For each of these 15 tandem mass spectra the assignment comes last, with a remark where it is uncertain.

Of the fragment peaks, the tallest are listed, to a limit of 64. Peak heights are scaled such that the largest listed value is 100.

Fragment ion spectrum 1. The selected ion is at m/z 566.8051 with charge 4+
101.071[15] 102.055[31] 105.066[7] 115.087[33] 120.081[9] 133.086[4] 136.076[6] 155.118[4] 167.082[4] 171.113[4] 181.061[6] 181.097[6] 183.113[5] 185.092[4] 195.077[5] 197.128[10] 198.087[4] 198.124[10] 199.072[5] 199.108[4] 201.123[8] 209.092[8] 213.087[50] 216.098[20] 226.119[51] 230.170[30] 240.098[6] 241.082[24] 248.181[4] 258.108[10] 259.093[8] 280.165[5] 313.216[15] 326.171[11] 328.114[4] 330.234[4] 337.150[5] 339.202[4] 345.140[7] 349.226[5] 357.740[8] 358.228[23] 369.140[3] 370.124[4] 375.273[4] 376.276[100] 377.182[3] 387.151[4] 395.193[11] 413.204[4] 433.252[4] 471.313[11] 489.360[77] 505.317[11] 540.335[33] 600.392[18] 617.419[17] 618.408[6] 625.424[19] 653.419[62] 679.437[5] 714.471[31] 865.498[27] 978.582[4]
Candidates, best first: no reliable match
Measured neutral mass: 2263.191 Da

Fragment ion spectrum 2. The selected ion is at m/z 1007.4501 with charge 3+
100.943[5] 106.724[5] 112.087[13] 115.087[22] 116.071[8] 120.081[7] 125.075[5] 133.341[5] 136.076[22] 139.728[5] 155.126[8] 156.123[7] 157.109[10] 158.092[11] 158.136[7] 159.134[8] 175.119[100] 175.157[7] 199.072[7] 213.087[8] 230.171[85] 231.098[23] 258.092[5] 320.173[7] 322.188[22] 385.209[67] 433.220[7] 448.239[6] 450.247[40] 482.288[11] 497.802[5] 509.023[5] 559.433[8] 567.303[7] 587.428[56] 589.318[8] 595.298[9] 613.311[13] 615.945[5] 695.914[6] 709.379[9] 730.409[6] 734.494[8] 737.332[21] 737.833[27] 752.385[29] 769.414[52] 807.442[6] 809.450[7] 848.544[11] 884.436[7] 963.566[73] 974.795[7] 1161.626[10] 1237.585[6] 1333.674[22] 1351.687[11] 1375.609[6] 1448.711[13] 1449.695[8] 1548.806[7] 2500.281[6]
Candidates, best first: unknown
Measured neutral mass: 3019.328 Da

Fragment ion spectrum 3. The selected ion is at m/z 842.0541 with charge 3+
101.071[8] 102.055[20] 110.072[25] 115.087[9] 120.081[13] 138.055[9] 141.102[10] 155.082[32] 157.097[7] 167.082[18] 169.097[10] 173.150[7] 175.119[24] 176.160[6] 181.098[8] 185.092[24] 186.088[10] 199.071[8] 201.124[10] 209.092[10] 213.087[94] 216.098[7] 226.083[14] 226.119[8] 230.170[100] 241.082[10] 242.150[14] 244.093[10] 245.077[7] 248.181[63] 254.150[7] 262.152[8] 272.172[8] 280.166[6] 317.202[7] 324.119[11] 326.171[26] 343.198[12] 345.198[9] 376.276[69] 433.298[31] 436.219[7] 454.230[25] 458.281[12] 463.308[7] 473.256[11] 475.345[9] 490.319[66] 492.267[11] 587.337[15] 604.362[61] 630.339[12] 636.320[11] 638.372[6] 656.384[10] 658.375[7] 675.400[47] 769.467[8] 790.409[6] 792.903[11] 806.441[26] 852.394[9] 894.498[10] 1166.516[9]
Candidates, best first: not identified
Measured neutral mass: 2523.140 Da

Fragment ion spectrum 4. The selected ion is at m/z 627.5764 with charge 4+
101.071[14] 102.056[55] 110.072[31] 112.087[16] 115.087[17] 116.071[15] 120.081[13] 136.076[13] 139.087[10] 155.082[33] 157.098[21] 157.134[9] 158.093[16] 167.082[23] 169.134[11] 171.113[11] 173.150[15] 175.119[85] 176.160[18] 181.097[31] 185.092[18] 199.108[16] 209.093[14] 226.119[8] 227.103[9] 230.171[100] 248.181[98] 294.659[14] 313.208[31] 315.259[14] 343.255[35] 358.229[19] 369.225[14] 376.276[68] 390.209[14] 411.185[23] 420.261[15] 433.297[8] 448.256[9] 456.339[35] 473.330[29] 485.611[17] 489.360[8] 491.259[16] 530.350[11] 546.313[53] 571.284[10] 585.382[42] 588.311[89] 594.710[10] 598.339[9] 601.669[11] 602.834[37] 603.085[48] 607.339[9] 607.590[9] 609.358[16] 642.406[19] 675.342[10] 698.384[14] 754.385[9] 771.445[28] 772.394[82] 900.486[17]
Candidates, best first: none found
Measured neutral mass: 2506.276 Da

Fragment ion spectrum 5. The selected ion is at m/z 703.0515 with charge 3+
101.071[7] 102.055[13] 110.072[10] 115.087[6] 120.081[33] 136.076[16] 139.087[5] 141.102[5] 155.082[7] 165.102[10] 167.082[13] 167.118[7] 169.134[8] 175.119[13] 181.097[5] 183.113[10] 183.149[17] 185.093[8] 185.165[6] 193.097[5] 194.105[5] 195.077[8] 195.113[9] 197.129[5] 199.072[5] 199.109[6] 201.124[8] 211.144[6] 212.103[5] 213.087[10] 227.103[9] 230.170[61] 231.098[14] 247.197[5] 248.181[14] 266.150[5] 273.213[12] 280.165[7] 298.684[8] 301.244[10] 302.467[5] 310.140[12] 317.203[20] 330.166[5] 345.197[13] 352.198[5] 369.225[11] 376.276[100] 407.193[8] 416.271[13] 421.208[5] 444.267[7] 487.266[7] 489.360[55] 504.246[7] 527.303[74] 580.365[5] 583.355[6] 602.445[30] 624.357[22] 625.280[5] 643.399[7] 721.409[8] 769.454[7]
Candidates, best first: unidentified
Measured neutral mass: 2106.133 Da

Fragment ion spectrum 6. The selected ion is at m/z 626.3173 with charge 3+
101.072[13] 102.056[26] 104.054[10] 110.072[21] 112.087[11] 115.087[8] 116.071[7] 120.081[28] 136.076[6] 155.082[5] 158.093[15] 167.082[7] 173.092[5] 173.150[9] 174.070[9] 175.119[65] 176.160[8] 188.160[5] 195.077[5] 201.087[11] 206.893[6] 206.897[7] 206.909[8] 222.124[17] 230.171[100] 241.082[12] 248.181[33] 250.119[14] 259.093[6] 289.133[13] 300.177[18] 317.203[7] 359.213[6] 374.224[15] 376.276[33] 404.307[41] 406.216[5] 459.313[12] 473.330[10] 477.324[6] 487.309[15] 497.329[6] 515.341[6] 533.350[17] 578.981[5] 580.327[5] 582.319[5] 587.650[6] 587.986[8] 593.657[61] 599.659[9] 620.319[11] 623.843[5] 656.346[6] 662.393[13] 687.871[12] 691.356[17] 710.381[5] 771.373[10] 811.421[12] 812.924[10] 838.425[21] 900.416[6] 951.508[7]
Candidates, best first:
1. [TMT6plex]-SGS[Phospho]RQTLFASQVMR (probable, 90%)
2. [TMT6plex]-SGSRQT[Phospho]LFASQVMR (unlikely, 5%)
The doubt is over which residue is modified.
Calculated mass: 1875.9229 Da
Organism: Homo sapiens
Measured neutral mass: 1875.930 Da
Ion assignments (first sequence):
- imm. Q, 101.07
- imm. M, 104.05
- imm. R-NH3, 112.09
- imm. F, 120.08
- y1-NH3+, 158.09
- y1+, 175.12
- whole tag, 230.17
- y2-NH3+, 289.13
- b4-H3PO4++, 300.18
- b1+, 317.20
- b2+, 374.22
- b9-H3PO4++, 580.33
- prec-H3PO4+++, 593.66
- y5+, 620.32
- b10-H3PO4++, 623.84
- b11-H3PO4++, 687.87
- y6+, 691.36
- y7+, 838.43
- y8+, 951.51

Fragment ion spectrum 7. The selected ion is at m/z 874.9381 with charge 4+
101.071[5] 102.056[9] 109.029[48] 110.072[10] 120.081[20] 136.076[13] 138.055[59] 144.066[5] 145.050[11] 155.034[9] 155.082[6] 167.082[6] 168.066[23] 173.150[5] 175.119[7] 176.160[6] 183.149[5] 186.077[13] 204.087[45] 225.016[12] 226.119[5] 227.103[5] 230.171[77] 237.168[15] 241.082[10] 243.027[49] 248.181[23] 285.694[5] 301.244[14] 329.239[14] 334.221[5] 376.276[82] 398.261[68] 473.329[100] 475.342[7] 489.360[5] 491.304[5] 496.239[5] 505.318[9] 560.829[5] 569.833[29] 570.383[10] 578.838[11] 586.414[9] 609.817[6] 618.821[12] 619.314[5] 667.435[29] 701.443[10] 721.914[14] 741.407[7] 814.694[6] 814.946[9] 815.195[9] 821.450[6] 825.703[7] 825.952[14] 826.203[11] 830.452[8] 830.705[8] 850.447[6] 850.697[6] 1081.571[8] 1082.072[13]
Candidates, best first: unassigned
Measured neutral mass: 3495.723 Da

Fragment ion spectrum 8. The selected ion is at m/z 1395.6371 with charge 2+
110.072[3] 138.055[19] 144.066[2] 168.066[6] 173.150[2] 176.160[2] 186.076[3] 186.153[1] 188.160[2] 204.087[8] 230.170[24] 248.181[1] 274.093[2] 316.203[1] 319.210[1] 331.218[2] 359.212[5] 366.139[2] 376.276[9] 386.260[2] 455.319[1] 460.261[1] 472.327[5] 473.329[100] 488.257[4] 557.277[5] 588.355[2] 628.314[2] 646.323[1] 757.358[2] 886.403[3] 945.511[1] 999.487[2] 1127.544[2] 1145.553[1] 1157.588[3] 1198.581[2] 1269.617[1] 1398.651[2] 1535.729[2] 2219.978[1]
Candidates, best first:
1. [TMT6plex]-EES[Phospho]AEELQAAEHPDEVEDPK[TMT6plex] (confident, 99%)
Calculated mass: 2789.2686 Da
Organism: Homo sapiens
Measured neutral mass: 2789.260 Da
Ion assignments:
- imm. H, 110.07
- whole tag, 230.17
- a1+, 331.22
- b1+, 359.21
- y1+, 376.28
- y2-H2O+, 455.32
- a2+, 460.26
- y2+, 473.33
- b2+, 488.26
- b3-H3PO4+, 557.28
- y3+, 588.36
- b4-H3PO4+, 628.31
- b5-H3PO4+, 757.36
- b6-H3PO4+, 886.40
- y6+, 945.51
- b7-H3PO4+, 999.49
- b8-H3PO4+, 1127.54
- y8+, 1157.59
- b9-H3PO4+, 1198.58
- b10-H3PO4+, 1269.62
- b11-H3PO4+, 1398.65
- b12-H3PO4+, 1535.73
- b18-H3PO4+, 2219.98

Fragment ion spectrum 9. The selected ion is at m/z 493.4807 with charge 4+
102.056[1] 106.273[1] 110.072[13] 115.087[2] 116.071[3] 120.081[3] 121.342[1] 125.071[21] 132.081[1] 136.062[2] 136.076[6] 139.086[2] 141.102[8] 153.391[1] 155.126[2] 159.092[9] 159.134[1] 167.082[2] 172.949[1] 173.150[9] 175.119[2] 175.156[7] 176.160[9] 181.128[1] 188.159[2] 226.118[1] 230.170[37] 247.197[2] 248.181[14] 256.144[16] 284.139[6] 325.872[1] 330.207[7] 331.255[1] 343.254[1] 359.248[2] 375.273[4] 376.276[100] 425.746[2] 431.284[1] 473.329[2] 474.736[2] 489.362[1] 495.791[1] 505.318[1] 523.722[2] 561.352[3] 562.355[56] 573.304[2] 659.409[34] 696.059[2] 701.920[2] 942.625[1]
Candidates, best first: no reliable match
Measured neutral mass: 1969.894 Da

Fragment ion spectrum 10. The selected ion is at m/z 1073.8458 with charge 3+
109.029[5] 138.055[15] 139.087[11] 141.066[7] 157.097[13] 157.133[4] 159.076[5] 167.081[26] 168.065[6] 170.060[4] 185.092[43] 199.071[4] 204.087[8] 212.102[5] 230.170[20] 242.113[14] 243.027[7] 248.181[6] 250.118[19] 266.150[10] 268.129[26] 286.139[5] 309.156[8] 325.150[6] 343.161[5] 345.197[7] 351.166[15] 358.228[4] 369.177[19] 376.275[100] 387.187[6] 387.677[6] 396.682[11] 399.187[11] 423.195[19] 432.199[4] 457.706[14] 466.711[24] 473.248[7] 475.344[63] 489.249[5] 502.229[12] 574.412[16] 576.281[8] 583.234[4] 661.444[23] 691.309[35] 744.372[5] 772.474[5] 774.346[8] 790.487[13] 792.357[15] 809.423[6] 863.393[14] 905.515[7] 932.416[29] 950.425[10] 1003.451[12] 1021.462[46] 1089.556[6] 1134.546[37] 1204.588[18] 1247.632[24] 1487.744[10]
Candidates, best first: unidentified
Measured neutral mass: 3218.516 Da

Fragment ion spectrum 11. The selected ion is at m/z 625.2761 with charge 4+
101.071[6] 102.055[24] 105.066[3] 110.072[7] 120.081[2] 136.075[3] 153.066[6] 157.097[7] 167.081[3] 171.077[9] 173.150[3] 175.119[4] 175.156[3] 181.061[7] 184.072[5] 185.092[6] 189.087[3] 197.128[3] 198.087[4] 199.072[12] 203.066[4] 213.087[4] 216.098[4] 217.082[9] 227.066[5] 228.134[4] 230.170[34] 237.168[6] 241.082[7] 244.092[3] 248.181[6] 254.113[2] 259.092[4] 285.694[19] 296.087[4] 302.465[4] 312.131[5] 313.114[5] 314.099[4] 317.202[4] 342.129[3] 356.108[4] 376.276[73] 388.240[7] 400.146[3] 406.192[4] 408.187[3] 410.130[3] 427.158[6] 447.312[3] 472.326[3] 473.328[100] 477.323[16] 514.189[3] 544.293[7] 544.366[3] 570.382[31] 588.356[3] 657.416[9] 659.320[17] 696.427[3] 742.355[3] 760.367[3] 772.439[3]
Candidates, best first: no confident match
Measured neutral mass: 2497.075 Da

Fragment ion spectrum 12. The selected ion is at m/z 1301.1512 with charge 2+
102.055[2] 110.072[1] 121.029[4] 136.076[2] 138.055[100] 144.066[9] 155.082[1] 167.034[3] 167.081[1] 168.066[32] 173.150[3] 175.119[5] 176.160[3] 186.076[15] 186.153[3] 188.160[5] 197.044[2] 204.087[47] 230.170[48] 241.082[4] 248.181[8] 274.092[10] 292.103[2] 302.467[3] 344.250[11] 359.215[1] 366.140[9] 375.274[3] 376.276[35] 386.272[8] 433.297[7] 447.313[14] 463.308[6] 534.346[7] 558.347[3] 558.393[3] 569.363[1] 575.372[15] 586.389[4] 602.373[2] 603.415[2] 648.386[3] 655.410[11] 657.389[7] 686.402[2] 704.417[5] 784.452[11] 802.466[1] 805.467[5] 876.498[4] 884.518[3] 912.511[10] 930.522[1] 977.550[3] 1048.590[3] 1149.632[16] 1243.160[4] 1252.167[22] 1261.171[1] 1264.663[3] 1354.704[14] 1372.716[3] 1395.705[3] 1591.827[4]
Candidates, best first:
1. [TMT6plex]-RSLS[Phospho]EQPVMDTATATEQAK[TMT6plex] (probable, 95%)
Calculated mass: 2600.2923 Da
Organism: Homo sapiens
Measured neutral mass: 2600.288 Da
Ion assignments:
- imm. E, 102.06
- whole tag, 230.17
- y1+, 376.28
- b1+, 386.27
- y2+, 447.31
- y3-NH3+, 558.35
- a3+, 558.39
- b3-NH3+, 569.36
- y3+, 575.37
- b3+, 586.39
- b4-H3PO4+, 655.41
- y4-H2O+, 686.40
- y4+, 704.42
- b5-H3PO4+, 784.45
- y5+, 805.47
- y6+, 876.50
- b6-H3PO4+, 912.51
- y7+, 977.55
- y8+, 1048.59
- y9+, 1149.63
- prec-H3PO4++, 1252.17
- y10+, 1264.66
- b10-H3PO4+, 1354.70
- y11+, 1395.71
- y13+, 1591.83

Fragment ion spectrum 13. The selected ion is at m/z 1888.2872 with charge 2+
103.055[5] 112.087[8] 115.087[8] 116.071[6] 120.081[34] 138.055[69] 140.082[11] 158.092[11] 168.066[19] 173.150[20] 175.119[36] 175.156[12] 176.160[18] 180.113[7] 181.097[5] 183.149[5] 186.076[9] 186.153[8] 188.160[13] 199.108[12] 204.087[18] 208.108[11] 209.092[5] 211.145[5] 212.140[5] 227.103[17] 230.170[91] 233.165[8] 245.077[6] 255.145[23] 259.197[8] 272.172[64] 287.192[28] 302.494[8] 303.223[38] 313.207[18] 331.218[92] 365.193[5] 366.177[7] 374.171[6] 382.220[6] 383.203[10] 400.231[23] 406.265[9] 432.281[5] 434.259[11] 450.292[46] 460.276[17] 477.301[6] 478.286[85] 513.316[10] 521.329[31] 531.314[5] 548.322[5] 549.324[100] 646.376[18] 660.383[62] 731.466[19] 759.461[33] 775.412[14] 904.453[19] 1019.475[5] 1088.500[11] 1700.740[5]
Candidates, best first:
1. [TMT6plex]-TFAPLPEFEQEEDDGEVT[Phospho]EDS[Phospho]DEDFIQPR isolated at M+2 (confident, 98%)
Calculated mass: 3772.5433 Da
Organism: Homo sapiens
Measured neutral mass: 3774.560 Da (M+2 peak)
Ion assignments:
- imm. R-NH3, 112.09
- imm. F, 120.08
- y1-NH3+, 158.09
- y1+, 175.12
- PL-CO internal, 183.15
- PE-CO internal, 199.11
- PE-H2O internal, 209.09
- PL internal, 211.15
- PE internal, 227.10
- whole tag, 230.17
- ED internal, 245.08
- y2-NH3+, 255.15
- y2+, 272.17
- a1+, 303.22
- b1+, 331.22
- PEF internal, 374.17
- y3-H2O+, 382.22
- y3-NH3+, 383.20
- y3+, 400.23
- a2+, 450.29
- b2-H2O+, 460.28
- b2+, 478.29
- y4+, 513.32
- a3+, 521.33
- b3-H2O+, 531.31
- b3+, 549.32
- b4+, 646.38
- y5+, 660.38
- a5+, 731.47
- b5+, 759.46
- y6+, 775.41
- y7+, 904.45
- y8+, 1019.48
- y9-H3PO4+, 1088.50

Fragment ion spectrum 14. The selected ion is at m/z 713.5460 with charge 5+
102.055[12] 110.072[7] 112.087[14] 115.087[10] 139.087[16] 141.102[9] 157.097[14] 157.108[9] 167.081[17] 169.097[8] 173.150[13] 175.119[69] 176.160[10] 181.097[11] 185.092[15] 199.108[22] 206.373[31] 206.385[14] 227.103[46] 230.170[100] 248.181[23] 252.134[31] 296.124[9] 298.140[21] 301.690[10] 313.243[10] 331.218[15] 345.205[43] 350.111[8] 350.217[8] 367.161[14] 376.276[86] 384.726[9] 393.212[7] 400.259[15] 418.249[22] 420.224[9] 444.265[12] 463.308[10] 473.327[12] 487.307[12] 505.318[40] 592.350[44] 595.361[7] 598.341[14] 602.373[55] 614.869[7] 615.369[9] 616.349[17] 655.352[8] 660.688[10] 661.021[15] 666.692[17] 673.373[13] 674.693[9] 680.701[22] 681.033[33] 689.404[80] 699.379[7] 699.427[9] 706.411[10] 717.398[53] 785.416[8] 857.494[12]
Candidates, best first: none found
Measured neutral mass: 3562.694 Da

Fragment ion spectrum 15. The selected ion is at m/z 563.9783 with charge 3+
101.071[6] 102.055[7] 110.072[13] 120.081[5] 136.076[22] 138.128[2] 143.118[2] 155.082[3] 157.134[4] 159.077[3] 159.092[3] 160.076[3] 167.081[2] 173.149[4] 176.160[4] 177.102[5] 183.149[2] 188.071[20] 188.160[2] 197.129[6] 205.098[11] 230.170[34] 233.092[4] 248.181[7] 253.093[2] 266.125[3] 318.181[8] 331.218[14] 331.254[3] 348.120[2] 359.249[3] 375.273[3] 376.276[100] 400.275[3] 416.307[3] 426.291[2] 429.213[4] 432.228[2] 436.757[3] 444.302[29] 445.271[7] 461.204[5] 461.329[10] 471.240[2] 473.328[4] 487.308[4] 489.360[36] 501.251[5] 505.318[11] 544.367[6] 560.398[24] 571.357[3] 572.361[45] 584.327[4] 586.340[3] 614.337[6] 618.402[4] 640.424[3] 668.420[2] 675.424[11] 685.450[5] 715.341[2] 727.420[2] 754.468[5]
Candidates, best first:
1. [TMT6plex]-TLQIS[Phospho]YDALK[TMT6plex] (probable, 90%)
2. [TMT6plex]-TLQISY[Phospho]DALK[TMT6plex] (unlikely, 5%)
The doubt is over which residue is modified.
Calculated mass: 1688.9156 Da
Organism: Homo sapiens
Measured neutral mass: 1688.913 Da
Ion assignments (first sequence):
- imm. Q, 101.07
- imm. Y, 136.08
- whole tag, 230.17
- b1+, 331.22
- y1-NH3+, 359.25
- y1+, 376.28
- a2+, 416.31
- b2-H2O+, 426.29
- b2+, 444.30
- y2+, 489.36
- a3+, 544.37
- y3+, 560.40
- b3+, 572.36
- b4-NH3+, 668.42
- y4+, 675.42
- b4+, 685.45
- b5-H3PO4+, 754.47

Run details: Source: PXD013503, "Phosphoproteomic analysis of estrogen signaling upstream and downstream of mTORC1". The material is from Homo sapiens. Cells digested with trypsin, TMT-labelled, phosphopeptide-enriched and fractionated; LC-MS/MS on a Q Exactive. MS used: Q Exactive.